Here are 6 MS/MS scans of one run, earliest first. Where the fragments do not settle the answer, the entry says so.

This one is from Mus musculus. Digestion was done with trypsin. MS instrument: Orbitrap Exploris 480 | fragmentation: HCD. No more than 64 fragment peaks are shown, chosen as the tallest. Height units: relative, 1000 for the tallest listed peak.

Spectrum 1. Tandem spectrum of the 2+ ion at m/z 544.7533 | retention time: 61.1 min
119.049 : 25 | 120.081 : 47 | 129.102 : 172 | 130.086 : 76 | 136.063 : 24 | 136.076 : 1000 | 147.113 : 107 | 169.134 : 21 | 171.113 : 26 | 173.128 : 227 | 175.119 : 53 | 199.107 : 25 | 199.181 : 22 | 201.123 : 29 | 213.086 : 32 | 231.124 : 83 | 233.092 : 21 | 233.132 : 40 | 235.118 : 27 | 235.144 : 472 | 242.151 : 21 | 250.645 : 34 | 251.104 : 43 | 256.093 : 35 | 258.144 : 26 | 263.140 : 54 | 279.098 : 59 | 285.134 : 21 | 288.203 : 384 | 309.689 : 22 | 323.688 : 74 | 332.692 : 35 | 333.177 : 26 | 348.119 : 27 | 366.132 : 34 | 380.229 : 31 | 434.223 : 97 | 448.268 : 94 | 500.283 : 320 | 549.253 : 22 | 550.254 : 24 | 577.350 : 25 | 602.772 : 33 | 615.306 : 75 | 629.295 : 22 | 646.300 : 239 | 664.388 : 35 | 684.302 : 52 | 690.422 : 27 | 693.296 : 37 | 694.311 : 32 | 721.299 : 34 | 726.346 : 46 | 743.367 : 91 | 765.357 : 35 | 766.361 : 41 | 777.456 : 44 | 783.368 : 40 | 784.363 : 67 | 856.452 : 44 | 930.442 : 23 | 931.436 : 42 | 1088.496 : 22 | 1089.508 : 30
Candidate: SAFHPDTGEK
Chance of being right: 0.90
Explained intensity: 19%
What each peak is:
m/z 147.11: y1
m/z 333.18: y3
m/z 434.22: y4
m/z 549.25: y5
m/z 646.30: y6
m/z 783.37: y7
m/z 930.44: y8
m/z 129.10: y1-H2O
m/z 130.09: y1-NH3
m/z 258.14: y2-H2O
m/z 765.36: y7-H2O
m/z 1088.50: precursor
m/z 120.08: imm(F)
m/z 1089.51: precursor 13C

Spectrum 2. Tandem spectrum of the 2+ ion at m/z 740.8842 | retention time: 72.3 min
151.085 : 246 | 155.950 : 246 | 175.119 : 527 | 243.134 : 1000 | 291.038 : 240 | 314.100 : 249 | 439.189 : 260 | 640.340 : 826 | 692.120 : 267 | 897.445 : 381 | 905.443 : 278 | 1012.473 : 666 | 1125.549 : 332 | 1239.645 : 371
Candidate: IEILDEQPSPSPR
Chance of being right: 0.99
Explained intensity: 63%
What each peak is:
m/z 175.12: y1
m/z 640.34: y6
m/z 897.45: y8
m/z 1012.47: y9
m/z 1125.55: y10
m/z 243.13: b2

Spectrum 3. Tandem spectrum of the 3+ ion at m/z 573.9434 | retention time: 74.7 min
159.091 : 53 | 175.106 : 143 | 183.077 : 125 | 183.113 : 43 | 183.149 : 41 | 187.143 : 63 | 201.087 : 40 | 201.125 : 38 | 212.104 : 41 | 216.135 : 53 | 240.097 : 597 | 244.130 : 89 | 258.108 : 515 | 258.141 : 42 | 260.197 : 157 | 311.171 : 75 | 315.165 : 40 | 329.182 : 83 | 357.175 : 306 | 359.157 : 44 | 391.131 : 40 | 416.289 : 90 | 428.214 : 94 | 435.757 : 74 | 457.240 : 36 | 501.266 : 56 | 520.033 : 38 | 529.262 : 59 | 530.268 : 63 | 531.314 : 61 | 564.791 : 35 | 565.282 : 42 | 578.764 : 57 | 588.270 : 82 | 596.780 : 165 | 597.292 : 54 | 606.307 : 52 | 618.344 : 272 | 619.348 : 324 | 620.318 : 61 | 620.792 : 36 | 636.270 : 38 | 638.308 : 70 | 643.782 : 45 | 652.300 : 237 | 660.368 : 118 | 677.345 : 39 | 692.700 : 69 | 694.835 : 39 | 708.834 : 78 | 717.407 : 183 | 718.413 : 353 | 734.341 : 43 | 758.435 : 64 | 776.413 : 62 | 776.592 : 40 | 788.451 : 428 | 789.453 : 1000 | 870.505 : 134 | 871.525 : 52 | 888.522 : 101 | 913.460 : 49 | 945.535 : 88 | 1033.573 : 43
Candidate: KAYWQVHM(+15.99)DQLEVG
Chance of being right: 0.80
What each peak is:
m/z 175.11: y2
m/z 677.35: b5
m/z 776.41: b6
m/z 913.46: b7
m/z 457.24: b7++
m/z 588.27: b9++
m/z 652.30: b10++
m/z 708.83: b11++
m/z 183.11: b2-NH3
m/z 643.78: b10-NH3++
m/z 159.09: imm(W)

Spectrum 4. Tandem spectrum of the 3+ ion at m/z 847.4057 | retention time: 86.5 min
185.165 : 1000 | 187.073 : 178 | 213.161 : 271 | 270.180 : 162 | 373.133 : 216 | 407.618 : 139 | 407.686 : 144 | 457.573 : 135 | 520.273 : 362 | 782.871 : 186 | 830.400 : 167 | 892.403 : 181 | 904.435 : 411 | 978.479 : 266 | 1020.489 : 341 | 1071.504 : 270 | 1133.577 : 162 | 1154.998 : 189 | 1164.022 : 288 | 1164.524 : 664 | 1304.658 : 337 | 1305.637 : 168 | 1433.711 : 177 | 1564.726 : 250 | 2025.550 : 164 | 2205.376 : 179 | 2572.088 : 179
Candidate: VLGEGEFGSVMEGNLKQEDGTSQK isolated at M+1
Chance of being right: 0.90
Explained intensity: 75% | Protein match: Tyrosine-protein kinase Mer (Mertk, Q60805)
What each peak is:
m/z 520.27: y5
m/z 892.40: y8
m/z 1020.49: y9
m/z 1133.58: y10
m/z 1304.66: y12
m/z 1433.71: y13
m/z 1564.73: y14
m/z 782.87: y14++
m/z 904.44: y17++
m/z 1164.02: y22++
m/z 213.16: b2
m/z 270.18: b3
m/z 1155.00: y22-H2O++
m/z 185.17: a2
m/z 187.07: internal GE
m/z 373.13: internal QED
m/z 1164.52: y22++ 13C

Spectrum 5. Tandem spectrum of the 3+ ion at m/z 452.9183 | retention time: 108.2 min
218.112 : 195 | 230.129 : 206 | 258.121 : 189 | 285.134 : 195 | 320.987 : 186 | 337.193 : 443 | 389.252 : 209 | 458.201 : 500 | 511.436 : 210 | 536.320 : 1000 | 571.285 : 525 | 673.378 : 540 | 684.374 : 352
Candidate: QFAE(-18.01)ILHFTLR
Chance of being right: 0.70
What each peak is:
m/z 389.25: y3
m/z 536.32: y4
m/z 673.38: y5
m/z 337.19: y5++
m/z 458.20: b4
m/z 571.29: b5
m/z 684.37: b6
m/z 258.12: b2-H2O
m/z 285.13: internal HF

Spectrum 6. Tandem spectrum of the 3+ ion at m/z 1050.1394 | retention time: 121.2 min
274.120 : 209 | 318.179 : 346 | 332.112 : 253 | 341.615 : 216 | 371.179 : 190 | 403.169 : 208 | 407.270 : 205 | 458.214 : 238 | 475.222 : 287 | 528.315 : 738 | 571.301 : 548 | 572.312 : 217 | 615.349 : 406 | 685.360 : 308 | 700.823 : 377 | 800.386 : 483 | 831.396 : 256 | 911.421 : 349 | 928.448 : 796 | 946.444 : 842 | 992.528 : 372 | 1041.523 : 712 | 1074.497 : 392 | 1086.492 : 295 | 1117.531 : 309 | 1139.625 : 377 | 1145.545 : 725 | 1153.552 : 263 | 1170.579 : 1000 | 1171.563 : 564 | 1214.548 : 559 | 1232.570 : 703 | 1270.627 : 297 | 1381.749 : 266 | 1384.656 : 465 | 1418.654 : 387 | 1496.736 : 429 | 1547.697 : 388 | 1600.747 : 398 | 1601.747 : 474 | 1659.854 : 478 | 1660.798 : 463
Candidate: WRDLPYDQASWESEDVEIQDYDLFK isolated at M+1
Chance of being right: 0.50
What each peak is:
m/z 407.27: y3
m/z 685.36: y5
m/z 800.39: y6
m/z 928.45: y7
m/z 1041.52: y8
m/z 1170.58: y9
m/z 1384.66: y11
m/z 1600.75: y13
m/z 458.21: b3
m/z 571.30: b4
m/z 946.44: b7
m/z 1074.50: b8
m/z 1145.55: b9
m/z 1232.57: b10
m/z 1418.65: b11
m/z 1547.70: b12
m/z 911.42: y7-NH3
m/z 1153.55: y9-NH3
m/z 1214.55: b10-H2O
m/z 700.82: b11-H2O++
m/z 274.12: internal SW
m/z 332.11: internal SED
m/z 1601.75: y13 13C